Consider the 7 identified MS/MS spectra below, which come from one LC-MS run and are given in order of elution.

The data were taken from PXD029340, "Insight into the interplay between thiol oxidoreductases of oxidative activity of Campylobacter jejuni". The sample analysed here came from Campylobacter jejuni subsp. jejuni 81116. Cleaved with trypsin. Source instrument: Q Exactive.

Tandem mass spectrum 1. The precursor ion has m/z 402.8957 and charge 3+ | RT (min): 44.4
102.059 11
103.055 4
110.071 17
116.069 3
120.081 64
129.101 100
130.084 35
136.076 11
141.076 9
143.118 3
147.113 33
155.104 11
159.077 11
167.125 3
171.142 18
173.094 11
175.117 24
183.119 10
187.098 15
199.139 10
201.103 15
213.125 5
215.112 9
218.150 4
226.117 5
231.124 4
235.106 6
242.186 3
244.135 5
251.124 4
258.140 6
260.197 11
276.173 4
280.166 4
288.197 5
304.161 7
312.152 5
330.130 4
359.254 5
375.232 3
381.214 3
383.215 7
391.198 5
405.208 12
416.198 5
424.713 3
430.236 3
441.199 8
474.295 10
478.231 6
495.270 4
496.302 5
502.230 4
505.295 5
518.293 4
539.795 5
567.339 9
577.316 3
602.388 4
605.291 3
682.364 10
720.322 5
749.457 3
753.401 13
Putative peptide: KAEEFKDVLK
Conf.: very high
Explained peaks: F immonium 120.081; y1-H2O 129.101; y1-NH3 130.084; y1 147.113; y2-H2O 242.186; y2 260.197; b3-NH3 312.152; internal-AEE 330.130; y6++ 375.232; internal-FKD 391.198; b7-NH3++ 416.198; b7++ 424.713; b4-NH3 441.199; y4 474.295; y8-H2O++ 495.270; y9++ 539.795; y5 602.388; b5 605.291; y6 749.457

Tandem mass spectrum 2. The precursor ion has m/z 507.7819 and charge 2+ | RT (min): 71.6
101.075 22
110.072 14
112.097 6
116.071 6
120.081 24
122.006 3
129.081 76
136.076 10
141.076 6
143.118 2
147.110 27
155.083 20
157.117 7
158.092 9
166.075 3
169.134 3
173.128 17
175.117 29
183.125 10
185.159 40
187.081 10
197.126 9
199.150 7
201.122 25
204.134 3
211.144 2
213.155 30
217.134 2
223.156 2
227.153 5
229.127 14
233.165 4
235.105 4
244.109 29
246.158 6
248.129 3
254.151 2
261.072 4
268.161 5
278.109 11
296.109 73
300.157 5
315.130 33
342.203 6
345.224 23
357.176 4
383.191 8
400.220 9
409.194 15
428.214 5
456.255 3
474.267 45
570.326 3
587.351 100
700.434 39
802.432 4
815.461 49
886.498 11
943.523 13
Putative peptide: AGADILEVAR
Conf.: very high
Explained peaks: y1-NH3 158.092; y1 175.117; y2-NH3 229.127; y2 246.158; internal-ADI 300.157; b4 315.130; internal-DIL 342.203; y3 345.224; internal-GADI 357.176; a5 400.220; b5 428.214; y4-H2O 456.255; y4 474.267; y5-NH3 570.326; y5 587.351; y6 700.434; y7 815.461; y8 886.498; y9 943.523

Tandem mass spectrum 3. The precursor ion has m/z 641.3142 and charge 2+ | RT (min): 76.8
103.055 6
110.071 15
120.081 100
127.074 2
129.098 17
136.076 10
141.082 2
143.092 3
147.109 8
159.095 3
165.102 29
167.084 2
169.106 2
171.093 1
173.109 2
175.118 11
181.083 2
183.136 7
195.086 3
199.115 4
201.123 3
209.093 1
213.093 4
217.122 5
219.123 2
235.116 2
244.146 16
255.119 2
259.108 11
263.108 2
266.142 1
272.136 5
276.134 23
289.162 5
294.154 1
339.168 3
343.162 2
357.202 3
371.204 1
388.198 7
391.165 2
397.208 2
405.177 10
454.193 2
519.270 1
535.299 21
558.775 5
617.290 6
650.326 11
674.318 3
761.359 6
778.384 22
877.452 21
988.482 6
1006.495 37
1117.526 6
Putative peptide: FQEVQDFVNR
Conf.: very high
Explained peaks: F immonium 120.081; y1 175.118; b2-NH3 259.108; y2-NH3 272.136; b2 276.134; y2 289.162; internal-VQD 343.162; y3-NH3 371.204; b3 405.177; y4 535.299; y9-H2O++ 558.775; y5 650.326; y6-NH3 761.359; y6 778.384; y7 877.452; y8-H2O 988.482; y8 1006.495; y9-NH3 1117.526

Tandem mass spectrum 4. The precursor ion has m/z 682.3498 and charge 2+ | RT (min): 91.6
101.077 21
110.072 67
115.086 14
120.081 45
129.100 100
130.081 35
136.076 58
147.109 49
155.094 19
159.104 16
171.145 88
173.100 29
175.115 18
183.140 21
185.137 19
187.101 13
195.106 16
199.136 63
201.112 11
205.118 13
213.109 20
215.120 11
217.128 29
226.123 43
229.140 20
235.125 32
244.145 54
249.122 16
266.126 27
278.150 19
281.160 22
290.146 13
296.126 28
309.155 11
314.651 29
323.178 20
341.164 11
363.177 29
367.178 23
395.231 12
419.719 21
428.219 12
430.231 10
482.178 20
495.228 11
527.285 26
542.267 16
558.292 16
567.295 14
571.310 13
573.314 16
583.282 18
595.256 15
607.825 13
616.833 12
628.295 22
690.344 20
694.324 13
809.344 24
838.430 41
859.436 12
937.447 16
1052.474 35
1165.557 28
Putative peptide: VVIDKDVIDAC(mmts)K
Conf.: high
Explained peaks: y10++ 583.282; y5 595.256; y6 694.324; y7 809.344; y8 937.447; y9 1052.474; y10 1165.557

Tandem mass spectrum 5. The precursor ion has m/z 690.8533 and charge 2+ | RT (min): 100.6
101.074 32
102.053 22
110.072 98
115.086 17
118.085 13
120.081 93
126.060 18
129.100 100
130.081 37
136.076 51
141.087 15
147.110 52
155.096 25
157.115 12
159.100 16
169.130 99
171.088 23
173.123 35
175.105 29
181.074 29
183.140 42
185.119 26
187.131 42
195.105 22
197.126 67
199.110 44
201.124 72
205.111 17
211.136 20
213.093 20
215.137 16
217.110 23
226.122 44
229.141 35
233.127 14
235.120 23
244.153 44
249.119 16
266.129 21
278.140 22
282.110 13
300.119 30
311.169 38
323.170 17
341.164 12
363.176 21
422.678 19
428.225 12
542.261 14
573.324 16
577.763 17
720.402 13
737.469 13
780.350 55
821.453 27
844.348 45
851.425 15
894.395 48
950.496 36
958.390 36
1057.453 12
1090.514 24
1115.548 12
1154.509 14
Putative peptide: ESTIETFQNALK
Conf.: high
Explained peaks: a1 102.053; F immonium 120.081; b3-H2O 300.119; y6 720.402; y7 821.453; y8 950.496

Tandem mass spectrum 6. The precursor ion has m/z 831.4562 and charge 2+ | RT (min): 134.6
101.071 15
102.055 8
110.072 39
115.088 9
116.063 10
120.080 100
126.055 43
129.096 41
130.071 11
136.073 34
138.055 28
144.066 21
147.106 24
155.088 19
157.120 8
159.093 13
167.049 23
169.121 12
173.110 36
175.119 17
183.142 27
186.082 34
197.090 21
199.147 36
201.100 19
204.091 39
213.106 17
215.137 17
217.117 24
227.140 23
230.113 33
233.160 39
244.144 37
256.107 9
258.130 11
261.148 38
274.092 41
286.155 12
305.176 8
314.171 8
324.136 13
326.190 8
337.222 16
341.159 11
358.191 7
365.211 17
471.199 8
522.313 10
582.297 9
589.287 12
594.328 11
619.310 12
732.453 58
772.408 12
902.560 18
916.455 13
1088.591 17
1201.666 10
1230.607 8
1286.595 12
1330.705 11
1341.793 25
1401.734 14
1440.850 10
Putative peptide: FLAELDSLNLQIASK
Conf.: high
Explained peaks: E immonium 102.055; F immonium 120.080; y2-NH3 217.117; a2 233.160; y3 305.176; y10 1088.591; y11 1201.666; y12 1330.705; y13 1401.734

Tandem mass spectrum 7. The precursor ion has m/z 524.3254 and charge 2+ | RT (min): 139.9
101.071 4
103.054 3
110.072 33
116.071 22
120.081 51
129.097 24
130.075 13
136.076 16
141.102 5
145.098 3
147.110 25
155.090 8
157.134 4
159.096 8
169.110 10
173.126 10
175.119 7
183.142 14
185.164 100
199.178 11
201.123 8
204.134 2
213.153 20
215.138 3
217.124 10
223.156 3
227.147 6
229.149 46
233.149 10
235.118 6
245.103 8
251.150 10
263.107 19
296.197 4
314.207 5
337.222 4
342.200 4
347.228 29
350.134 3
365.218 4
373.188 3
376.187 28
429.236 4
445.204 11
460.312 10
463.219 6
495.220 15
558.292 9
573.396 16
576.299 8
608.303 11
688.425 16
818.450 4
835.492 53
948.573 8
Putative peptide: VIFDLLSLK
Conf.: very high
Explained peaks: F immonium 120.081; y1 147.110; internal-LS-CO 173.126; a2 185.164; internal-LS 201.123; internal-LLS-H2O 296.197; internal-LLS 314.207; internal-DLL 342.200; y3 347.228; internal-IFD 376.187; internal-DLLS 429.236; y4 460.312; y5 573.396; y6 688.425; y7 835.492; y8 948.573